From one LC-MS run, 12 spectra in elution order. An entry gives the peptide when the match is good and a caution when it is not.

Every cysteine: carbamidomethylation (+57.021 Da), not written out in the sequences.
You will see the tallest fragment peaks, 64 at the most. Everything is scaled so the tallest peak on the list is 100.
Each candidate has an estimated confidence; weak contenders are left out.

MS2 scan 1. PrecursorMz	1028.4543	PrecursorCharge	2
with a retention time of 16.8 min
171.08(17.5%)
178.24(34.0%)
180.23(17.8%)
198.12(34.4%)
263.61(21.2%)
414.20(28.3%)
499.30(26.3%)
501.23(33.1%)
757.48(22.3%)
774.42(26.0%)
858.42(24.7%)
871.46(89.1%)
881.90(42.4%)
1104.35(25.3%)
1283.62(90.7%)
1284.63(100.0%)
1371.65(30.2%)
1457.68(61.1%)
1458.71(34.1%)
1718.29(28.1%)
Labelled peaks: 499.30 [y5], 774.42 [y8 +STS], 871.46 [y9 +P], 1283.62 [y13], 1457.68 [y15 +SS], 501.23 [b5-H3PO4], 1284.63 [y13 iso1]
Top hit: SSS[+79.9663]KESSPNSNPSTSPGGIR
Confidence: speculative
Close rivals: S[+79.9663]SSKESSPNSNPSTSPGGIR (speculative); SS[+79.9663]SKESSPNSNPSTSPGGIR (speculative)
Protein match: 5'-AMP-activated protein kinase subunit gamma-2 (Prkag2, Q91WG5) | Location: 129-148 | Neutral mass: 2054.894 Da

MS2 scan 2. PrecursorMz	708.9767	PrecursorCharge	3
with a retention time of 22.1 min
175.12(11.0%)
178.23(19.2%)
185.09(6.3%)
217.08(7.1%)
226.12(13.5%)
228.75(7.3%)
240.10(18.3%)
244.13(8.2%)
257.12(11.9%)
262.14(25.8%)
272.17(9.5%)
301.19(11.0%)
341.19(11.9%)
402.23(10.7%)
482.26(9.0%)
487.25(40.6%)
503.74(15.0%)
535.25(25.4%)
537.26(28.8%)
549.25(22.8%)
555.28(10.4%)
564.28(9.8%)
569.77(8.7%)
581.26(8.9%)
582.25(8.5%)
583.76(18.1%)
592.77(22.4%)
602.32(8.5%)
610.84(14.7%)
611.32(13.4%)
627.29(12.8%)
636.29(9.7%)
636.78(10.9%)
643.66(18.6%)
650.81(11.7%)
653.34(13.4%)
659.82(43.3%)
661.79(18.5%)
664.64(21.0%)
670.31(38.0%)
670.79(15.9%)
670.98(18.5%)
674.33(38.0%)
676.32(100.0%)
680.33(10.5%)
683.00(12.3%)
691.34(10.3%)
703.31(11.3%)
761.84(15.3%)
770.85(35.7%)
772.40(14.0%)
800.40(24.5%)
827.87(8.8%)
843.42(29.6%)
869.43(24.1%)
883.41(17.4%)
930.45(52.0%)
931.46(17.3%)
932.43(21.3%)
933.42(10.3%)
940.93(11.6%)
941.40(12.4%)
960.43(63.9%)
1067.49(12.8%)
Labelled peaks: 262.14 [y2 +DK], 487.25 [y4 +PQ], 244.13 [y4^2+], 941.40 [y8], 185.09 [b2 +SP], 341.19 [b3 +R], 653.34 [b6 +PQS], 800.40 [b7 +F], 960.43 [b8 +C], 549.25 [b9^2+ +H], 592.77 [b10^2+ +S], 636.29 [b11^2+ +S], 843.42 [y8-H3PO4], 930.45 [y9-H3PO4], 583.76 [b10-H2O^2+], 627.29 [b11-H2O^2+], 670.79 [b12-H2O^2+], 770.85 [b14-H3PO4^2+], 883.41 [b16-H3PO4^2+], 940.93 [b17-H3PO4^2+], 932.43 [a8], 676.32 [parent-H3PO4^3+], 703.31 [parent-NH3^3+], 226.12 [internal-PQ]
Top hit: SPRPQSFCHSSSIS[+79.9663]PQDK
Confidence: tentative
Close rivals: SPRPQSFCHSSS[+79.9663]ISPQDK (speculative); SPRPQSFCHSS[+79.9663]SISPQDK (speculative)
Protein match: Arf-GAP with SH3 domain, ANK repeat and PH domain-containing protein 1 (Asap1, Q9QWY8) | Location: 748-765 | Neutral mass: 2123.908 Da

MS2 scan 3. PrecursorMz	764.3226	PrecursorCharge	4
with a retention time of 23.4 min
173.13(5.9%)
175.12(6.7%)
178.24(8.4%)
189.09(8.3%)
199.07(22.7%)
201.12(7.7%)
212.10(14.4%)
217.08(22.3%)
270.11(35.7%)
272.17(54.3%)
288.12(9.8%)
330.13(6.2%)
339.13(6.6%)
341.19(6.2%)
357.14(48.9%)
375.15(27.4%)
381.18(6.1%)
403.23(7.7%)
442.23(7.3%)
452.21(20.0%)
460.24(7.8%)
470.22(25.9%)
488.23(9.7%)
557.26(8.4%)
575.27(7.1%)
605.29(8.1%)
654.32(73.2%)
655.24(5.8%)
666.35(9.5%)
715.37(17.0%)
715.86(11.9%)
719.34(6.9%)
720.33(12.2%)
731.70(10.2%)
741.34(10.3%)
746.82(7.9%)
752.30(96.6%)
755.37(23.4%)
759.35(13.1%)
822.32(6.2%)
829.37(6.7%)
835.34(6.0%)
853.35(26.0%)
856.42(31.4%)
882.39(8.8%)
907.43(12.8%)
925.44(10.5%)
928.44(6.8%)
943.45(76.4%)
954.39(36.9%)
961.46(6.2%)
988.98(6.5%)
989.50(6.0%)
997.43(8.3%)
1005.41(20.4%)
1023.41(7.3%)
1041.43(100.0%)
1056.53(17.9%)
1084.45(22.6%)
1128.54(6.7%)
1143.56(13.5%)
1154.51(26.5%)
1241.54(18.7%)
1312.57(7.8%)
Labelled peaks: 403.23 [y4], 605.29 [y6 +SD], 719.34 [y7 +N], 882.39 [y8 +Y], 997.43 [y9 +D], 1084.45 [y10 +S], 201.12 [y2-NH3], 822.32 [b15-NH3^2+]
Top hit: QET[+79.9663]PDHPKEGASSSEPNVSDYNSDNAAK
Confidence: speculative
Close rivals: QETPDHPKEGASSS[+79.9663]EPNVSDYNSDNAAK (speculative); QETPDHPKEGAS[+79.9663]SSEPNVSDYNSDNAAK (speculative); QETPDHPKEGASS[+79.9663]SEPNVSDYNSDNAAK (speculative)
Neutral mass: 3053.261 Da

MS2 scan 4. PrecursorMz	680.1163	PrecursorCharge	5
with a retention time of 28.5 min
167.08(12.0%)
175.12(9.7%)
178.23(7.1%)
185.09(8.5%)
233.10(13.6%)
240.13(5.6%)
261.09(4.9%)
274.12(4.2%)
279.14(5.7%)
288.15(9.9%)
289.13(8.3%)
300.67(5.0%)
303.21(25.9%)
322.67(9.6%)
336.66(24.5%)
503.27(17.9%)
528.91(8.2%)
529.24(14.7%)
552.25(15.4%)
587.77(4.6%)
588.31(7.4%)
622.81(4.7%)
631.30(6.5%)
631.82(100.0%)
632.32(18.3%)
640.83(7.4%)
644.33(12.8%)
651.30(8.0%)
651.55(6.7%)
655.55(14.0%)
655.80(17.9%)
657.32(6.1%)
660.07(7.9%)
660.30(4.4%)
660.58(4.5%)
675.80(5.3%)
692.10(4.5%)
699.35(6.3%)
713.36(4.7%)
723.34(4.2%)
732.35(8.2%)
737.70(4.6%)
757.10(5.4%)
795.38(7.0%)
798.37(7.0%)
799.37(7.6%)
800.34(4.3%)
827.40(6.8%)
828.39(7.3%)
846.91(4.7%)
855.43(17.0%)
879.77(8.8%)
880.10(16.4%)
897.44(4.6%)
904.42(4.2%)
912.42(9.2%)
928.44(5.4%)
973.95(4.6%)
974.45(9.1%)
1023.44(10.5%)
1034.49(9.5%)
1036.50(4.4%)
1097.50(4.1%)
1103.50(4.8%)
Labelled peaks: 175.12 [y1 +R], 303.21 [y2 +K], 644.33 [y5 +PED], 322.67 [y5^2+], 904.42 [y15^2+], 912.42 [y25^3+], 261.09 [b2 +EM], 795.38 [b15^2+], 713.36 [y6-H3PO4], 827.40 [y7-H3PO4], 855.43 [y15-H3PO4^2+], 798.37 [b7-H2O], 897.44 [b8-H2O], 928.44 [b18-NH3^2+], 233.10 [a2]
Top hit: EMLCKPGVSSDGAEKPSVKEENVNS[+79.9663]PEDKR
Confidence: good
Mods: phosphorylation on S25 | Precursor mass error: +2.3 ppm | Cleavages seen: 6 of 29 | Protein match: Transcriptional regulator ATRX (Atrx, Q61687) | Location: 888-917 | Neutral mass: 3395.545 Da

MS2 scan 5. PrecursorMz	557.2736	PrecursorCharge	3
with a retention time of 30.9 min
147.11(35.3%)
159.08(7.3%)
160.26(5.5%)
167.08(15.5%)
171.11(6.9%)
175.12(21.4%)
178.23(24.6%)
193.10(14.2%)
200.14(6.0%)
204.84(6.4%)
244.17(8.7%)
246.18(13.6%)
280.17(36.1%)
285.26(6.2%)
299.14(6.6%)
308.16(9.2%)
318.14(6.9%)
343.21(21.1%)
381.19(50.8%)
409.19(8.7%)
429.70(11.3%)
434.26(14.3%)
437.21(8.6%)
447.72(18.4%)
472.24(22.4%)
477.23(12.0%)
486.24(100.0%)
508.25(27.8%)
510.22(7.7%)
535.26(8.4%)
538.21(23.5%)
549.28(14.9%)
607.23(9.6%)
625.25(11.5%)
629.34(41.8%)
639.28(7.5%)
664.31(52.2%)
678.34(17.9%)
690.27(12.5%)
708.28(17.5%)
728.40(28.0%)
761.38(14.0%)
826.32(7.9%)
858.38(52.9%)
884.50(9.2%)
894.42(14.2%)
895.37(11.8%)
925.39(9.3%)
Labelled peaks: 175.12 [y1 +R], 343.21 [y3 +PA], 629.34 [y6 +ASQ], 728.40 [y7 +V], 884.50 [y9 +GV], 678.34 [y13^2+], 826.32 [b8-NH3]
Top hit: AWGNNQDGVVASQPAR
Confidence: good
Mods: none | Precursor mass error: +1.3 ppm | Cleavages seen: 6 of 15 | Protein match: Synaptosomal-associated protein 25 (Snap25, P60879) | Location: 104-119 | Neutral mass: 1668.799 Da

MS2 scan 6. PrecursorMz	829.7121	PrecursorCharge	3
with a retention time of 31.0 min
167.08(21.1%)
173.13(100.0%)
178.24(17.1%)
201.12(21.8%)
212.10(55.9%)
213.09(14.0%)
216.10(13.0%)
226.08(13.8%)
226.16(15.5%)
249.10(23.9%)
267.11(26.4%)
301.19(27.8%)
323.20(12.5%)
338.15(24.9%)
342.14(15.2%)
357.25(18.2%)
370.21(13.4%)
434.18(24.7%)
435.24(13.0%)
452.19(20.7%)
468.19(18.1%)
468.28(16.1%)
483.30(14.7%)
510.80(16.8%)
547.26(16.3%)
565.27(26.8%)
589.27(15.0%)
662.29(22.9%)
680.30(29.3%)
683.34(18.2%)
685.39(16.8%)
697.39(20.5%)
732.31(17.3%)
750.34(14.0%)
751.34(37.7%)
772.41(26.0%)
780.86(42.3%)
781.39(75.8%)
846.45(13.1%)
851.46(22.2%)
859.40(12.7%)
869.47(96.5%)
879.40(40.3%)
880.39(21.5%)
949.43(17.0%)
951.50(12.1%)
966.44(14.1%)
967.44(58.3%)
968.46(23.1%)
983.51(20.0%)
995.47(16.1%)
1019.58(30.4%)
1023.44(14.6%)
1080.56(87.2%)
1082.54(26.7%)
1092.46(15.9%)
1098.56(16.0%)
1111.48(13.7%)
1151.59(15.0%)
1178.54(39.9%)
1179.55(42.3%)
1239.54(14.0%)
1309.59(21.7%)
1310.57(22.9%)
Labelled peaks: 301.19 [y3 +PGK], 468.19 [y4 +S[+79.9663]], 967.44 [y9], 1178.54 [y11 +PN], 1179.55 [y23^2+], 267.11 [b2 +EH], 338.15 [b3 +A], 452.19 [b4 +N], 565.27 [b5 +I], 680.30 [b6 +D], 751.34 [b7 +A], 879.40 [b8 +Q], 966.44 [b9 +S], 1023.44 [b10 +G], 1309.59 [b13 +SQA], 370.21 [y4-H3PO4], 226.08 [y4-NH3^2+], 483.30 [y5-H3PO4], 685.39 [y7-H3PO4], 772.41 [y8-H3PO4], 869.47 [y9-H3PO4], 949.43 [y9-H2O], 435.24 [y9-H3PO4^2+], 983.51 [y10-H3PO4], 1080.56 [y11-H3PO4], 1151.59 [y12-H3PO4], 249.10 [b2-H2O], 434.18 [b4-H2O], 547.26 [b5-H2O], 662.29 [b6-H2O], 1092.46 [b11-H2O], 212.10 [internal-PN], 216.10 [internal-QS]
Top hit: EHANIDAQSGSQAPNPSTTIS[+79.9663]PGK
Confidence: firm
Mods: phosphorylation on S21 | Precursor mass error: +2.8 ppm | Cleavages seen: 14 of 23 | Protein match: NAD-dependent protein deacetylase sirtuin-2 (Sirt2, Q8VDQ8) | Location: 348-371 | Neutral mass: 2486.114 Da

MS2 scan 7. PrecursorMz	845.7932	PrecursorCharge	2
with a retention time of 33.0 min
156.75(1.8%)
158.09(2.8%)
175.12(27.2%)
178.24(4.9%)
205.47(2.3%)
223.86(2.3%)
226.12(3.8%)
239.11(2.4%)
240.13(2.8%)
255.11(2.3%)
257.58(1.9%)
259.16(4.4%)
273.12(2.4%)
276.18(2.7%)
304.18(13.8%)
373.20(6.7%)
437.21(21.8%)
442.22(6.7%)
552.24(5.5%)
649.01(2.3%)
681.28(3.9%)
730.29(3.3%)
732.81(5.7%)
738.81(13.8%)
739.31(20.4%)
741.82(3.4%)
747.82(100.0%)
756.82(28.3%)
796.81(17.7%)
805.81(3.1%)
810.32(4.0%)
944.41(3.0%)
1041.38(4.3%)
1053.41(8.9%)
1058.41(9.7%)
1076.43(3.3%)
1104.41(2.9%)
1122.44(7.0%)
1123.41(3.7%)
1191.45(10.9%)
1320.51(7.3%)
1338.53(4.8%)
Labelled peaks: 175.12 [y1 +R], 437.21 [y3 +FD], 552.24 [y4 +D], 681.28 [y5 +E], 810.32 [y6 +E], 1053.41 [y9 +GGE], 304.18 [b2 +RF], 158.09 [y1-NH3], 273.12 [y2-NH3], 1122.44 [y10-H3PO4], 373.20 [b3-H3PO4], 276.18 [a2], 796.81 [parent-H3PO4^2+]
Top hit: RFS[+79.9663]S[+79.9663]GGEEEDFDR
Confidence: firm
Mods: phosphorylation on S3 and phosphorylation on S4 | Precursor mass error: +0.5 ppm | Cleavages seen: 7 of 12 | Protein match: Actin-binding LIM protein 3 (Ablim3, Q69ZX8) | Location: 500-512 | Neutral mass: 1689.572 Da

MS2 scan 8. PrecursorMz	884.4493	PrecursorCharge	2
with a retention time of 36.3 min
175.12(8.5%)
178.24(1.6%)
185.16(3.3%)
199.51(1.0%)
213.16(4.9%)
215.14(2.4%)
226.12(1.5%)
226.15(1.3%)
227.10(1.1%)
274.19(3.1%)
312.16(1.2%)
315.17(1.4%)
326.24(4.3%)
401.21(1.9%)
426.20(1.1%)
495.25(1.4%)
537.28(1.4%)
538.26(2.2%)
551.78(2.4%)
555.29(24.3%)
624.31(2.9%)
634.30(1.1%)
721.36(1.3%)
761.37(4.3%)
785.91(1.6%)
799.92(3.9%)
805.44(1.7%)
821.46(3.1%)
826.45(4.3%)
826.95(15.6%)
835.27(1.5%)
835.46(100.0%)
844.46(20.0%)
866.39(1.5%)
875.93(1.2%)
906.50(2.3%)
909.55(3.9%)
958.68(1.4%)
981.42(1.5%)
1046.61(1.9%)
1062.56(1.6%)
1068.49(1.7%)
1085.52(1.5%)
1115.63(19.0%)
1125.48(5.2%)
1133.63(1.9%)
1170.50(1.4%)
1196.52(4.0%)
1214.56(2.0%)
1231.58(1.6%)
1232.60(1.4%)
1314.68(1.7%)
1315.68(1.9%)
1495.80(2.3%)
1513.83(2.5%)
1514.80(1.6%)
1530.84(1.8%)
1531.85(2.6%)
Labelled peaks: 175.12 [y1 +R], 401.21 [y3 +PE], 555.29 [y5 +PG], 213.16 [b2 +VL], 326.24 [b3 +L], 909.55 [b8], 1046.61 [b9 +H], 537.28 [y5-H2O], 538.26 [y5-NH3], 624.31 [y6-H3PO4], 761.37 [y7-H3PO4], 551.78 [y10-H3PO4^2+], 1231.58 [y11-H3PO4], 1115.63 [b10-H3PO4], 1495.80 [b14-H3PO4], 185.16 [a2], 835.46 [parent-H3PO4^2+], 875.93 [parent-NH3^2+], 227.10 [internal-PE]
Top hit: VLLLEANRHS[+79.9663]PGPER
Confidence: firm
Mods: phosphorylation on S10 | Precursor mass error: +0.7 ppm | Cleavages seen: 7 of 14 | Neutral mass: 1766.884 Da

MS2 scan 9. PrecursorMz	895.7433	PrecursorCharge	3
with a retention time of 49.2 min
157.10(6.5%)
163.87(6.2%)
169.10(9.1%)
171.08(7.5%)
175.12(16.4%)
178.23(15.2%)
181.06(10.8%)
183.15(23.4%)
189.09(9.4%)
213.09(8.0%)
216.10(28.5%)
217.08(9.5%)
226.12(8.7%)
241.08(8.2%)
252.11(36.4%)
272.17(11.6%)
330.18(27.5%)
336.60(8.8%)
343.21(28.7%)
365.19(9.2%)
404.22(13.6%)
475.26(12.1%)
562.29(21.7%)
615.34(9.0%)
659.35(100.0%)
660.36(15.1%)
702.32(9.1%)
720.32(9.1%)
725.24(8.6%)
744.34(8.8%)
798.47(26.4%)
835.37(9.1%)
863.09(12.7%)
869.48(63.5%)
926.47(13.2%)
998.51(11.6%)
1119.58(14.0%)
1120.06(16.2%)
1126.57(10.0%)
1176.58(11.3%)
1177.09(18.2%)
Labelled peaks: 175.12 [y1 +R], 272.17 [y2 +P], 343.21 [y3 +A], 252.11 [b2 +HN], 365.19 [b3 +I], 998.51 [b8], 926.47 [y10-H3PO4], 863.09 [parent-H3PO4^3+]
Top hit: HNIEIEYVPRKS[+79.9663]DAGIS[+79.9663]SADAPR
Confidence: speculative
Close rivals: HNIEIEYVPRKS[+79.9663]DAGISS[+79.9663]ADAPR (speculative); HNIEIEY[+79.9663]VPRKSDAGIS[+79.9663]SADAPR (speculative); HNIEIEY[+79.9663]VPRKSDAGISS[+79.9663]ADAPR (speculative)
Protein match: Leucine-rich repeat and immunoglobulin-like domain-containing nogo receptor-interacting protein 1 (Lingo1, Q9D1T0) | Location: 585-607 | Neutral mass: 2684.208 Da

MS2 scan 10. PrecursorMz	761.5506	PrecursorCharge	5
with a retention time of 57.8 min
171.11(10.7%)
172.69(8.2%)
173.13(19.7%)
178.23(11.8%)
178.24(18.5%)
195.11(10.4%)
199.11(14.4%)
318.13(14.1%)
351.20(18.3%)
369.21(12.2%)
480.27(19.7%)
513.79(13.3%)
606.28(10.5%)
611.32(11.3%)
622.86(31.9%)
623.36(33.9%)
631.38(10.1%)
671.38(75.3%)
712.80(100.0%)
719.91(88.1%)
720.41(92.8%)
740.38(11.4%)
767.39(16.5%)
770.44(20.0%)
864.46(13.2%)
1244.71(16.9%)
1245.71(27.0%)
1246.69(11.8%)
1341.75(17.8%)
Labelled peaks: 611.32 [y5], 864.46 [y7 +PR], 1244.71 [y11], 622.86 [y11^2+], 1341.75 [y12 +P], 671.38 [y12^2+], 719.91 [y13^2+ +P], 480.27 [y13^3+], 770.44 [y14^2+ +T], 767.39 [b8-H3PO4], 173.13 [a2], 171.11 [internal-AV], 195.11 [internal-PP], 199.11 [internal-TP], 623.36 [y11^2+ iso1], 720.41 [y13^2+ iso1]
Top hit: TVSET[+79.9663]PAVPPVSEDEDDDDDATPPPVIAPRPEHTK
Confidence: speculative
Close rivals: TVS[+79.9663]ETPAVPPVSEDEDDDDDATPPPVIAPRPEHTK (speculative); T[+79.9663]VSETPAVPPVSEDEDDDDDATPPPVIAPRPEHTK (speculative)
Neutral mass: 3802.717 Da

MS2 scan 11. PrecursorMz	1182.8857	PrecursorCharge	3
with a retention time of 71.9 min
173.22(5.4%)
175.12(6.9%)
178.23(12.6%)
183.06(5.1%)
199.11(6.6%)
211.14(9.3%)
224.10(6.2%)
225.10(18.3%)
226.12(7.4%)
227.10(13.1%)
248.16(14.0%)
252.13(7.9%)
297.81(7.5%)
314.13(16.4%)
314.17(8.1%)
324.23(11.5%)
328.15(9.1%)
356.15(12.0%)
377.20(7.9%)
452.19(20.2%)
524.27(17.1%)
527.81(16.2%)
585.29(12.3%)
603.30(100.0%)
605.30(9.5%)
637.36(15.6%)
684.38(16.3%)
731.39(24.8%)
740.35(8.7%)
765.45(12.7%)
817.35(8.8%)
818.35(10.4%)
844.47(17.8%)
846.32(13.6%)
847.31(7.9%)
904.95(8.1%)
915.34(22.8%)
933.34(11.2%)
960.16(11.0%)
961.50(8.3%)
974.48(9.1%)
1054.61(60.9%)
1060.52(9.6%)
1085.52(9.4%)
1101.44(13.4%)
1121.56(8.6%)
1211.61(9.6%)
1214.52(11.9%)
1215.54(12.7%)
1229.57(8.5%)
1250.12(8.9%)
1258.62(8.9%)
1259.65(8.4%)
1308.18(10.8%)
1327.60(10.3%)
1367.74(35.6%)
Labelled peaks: 248.16 [y2 +TK], 377.20 [y3 +E], 603.30 [y5 +PE], 731.39 [y6 +K], 844.47 [y7 +L], 1054.61 [y9 +PI], 527.81 [y9^2+], 1367.74 [y12 +PTD], 684.38 [y12^2+], 225.10 [b2 +HS], 846.32 [b8], 933.34 [b9 +S], 1101.44 [b11 +PA], 1214.52 [b12 +L], 1327.60 [b13 +L], 585.29 [y5-H2O], 1250.12 [y23-H2O^2+], 452.19 [b5-H3PO4], 915.34 [b9-H2O], 199.11 [internal-PT], 211.14 [internal-PI], 226.12 [internal-PQ], 227.10 [internal-PE], 314.13 [internal-PTD], 324.23 [internal-PIL], 356.15 [internal-PEE], 524.27 [internal-PTDPI], 637.36 [internal-PTDPIL]
Top hit: HSGTS[+79.9663]PQASPALLTEEGS[+79.9663]PTAPTDPILKPEETK
Confidence: fair
Close rivals: HSGT[+79.9663]SPQASPALLTEEGS[+79.9663]PTAPTDPILKPEETK (speculative); HSGTS[+79.9663]PQASPALLT[+79.9663]EEGSPTAPTDPILKPEETK (speculative); HSGTS[+79.9663]PQASPALLTEEGSPT[+79.9663]APTDPILKPEETK (speculative)
Protein match: Serine/threonine-protein kinase LMTK2 (Lmtk2, Q3TYD6) | Location: 780-812 | Neutral mass: 3545.635 Da

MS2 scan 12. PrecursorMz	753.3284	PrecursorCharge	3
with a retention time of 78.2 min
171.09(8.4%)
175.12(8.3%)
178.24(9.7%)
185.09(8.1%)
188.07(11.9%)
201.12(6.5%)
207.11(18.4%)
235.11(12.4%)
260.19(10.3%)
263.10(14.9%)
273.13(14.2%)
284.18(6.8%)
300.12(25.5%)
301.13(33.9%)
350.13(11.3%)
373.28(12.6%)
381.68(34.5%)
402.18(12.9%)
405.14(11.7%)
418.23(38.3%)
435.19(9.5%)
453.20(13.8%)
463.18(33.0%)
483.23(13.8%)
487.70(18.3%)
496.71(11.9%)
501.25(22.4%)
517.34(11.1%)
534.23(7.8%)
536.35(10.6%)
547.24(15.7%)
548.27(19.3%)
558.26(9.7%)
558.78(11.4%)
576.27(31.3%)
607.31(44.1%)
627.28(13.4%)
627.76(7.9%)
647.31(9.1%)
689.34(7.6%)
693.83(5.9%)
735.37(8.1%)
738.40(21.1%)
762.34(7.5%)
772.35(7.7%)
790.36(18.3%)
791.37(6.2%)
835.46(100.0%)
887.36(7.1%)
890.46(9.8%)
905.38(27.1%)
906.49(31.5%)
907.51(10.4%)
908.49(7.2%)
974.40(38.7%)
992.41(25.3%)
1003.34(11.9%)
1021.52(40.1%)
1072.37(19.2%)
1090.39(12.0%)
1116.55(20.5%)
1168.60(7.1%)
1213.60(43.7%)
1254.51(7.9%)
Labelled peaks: 260.19 [y2 +IK], 373.28 [y3 +I], 536.35 [y4 +Y], 738.40 [y6 +SD], 835.46 [y7 +P], 418.23 [y7^2+], 906.49 [y8 +A], 1021.52 [y9 +D], 1168.60 [y10 +F], 301.13 [b2 +HY], 402.18 [b3 +T], 501.25 [b4 +V], 558.26 [b5 +G], 1003.34 [b8 +S[+79.9663]YD], 1090.39 [b9 +S], 483.23 [b4-H2O], 627.28 [b6-H3PO4], 790.36 [b7-H3PO4], 905.38 [b8-H3PO4], 453.20 [b8-H3PO4^2+], 992.41 [b9-H3PO4], 1072.37 [b9-H2O], 496.71 [b9-H3PO4^2+], 1254.51 [b11-H3PO4], 627.76 [b11-H3PO4^2+], 273.13 [a2], 185.09 [internal-PS], 201.12 [internal-TV], 207.11 [internal-SF-CO], 235.11 [internal-SF], 263.10 [internal-FD], 300.12 [internal-PSD], 350.13 [internal-DSF], 463.18 [internal-PSDY], 576.27 [internal-PSDYI]
Top hit: HYTVGS[+79.9663]YDSFDAPSDYIIK
Confidence: firm
Mods: phosphorylation on S6 | Precursor mass error: +0.8 ppm | Cleavages seen: 13 of 18 | Protein match: SH3 and multiple ankyrin repeat domains protein 1 (Shank1, D3YZU5) | Location: 633-651 | Neutral mass: 2256.963 Da

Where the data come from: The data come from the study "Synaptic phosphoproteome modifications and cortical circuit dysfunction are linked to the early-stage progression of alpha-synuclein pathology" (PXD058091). organism=Mus musculus. Sample conditions: strain: C57; material: sensorimotor cortex homogenate; treatment: alpha-synuclein preformed fibrils; time: 3 months post-injection; extract: phosphopeptide enrichment (PolyMAC). Proteolysis: trypsin. MS/MS on Orbitrap Fusion Lumos, fragmentation by HCD.